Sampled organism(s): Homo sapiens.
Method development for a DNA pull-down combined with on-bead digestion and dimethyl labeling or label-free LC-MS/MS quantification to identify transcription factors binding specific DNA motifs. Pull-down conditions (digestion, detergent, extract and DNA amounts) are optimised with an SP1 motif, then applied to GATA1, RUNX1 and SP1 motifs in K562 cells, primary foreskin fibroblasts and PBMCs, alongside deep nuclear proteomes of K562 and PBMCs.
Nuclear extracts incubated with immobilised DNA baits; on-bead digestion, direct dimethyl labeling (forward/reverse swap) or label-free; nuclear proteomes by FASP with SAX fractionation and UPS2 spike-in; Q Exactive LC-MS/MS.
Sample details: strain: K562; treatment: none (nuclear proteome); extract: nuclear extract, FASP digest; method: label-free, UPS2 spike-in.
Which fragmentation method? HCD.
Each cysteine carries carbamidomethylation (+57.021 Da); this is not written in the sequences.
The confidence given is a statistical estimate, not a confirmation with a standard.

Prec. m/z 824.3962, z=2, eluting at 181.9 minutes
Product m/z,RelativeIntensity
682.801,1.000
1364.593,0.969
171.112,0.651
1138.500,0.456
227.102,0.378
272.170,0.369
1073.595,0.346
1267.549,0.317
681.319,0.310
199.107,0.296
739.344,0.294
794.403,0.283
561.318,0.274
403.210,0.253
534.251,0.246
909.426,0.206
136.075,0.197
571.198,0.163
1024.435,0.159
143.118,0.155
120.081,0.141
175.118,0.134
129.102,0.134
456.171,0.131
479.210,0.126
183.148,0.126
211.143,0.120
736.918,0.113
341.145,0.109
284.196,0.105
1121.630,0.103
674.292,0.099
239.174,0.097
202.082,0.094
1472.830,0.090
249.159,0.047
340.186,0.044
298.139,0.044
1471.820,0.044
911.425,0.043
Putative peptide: VALPENDDLFMMPR
Assignment confidence: 99%
Could also be: none in contention
Chemical formula: C72H114N18O22S2; Protein: MAX gene-associated protein (MGA, Q8IWI9); Neutral mass: 1646.778 Da; Order not shown by the fragments: V1-A2, N6-D7
Peak identities: 175.118 [y1]; 272.170 [y2]; 403.210 [y3]; 534.251 [y4]; 681.319 [y5]; 794.403 [y6]; 909.426 [y7]; 1138.500 [y9]; 1267.549 [y10]; 1364.593 [y11]; 682.801 [y11++]; 739.344 [y12++]; 171.112 [b2]; 284.196 [b3]; 674.292 [y11-NH3++]; 143.118 [a2]; 183.148 [LP-CO internal]; 199.107 [PE-CO internal]; 211.143 [LP internal]; 227.102 [PE internal]; 340.186 [LPE internal]; 341.145 [PEN internal]; 456.171 [PEND internal]; 571.198 [PENDD internal]; 120.081 [imm F]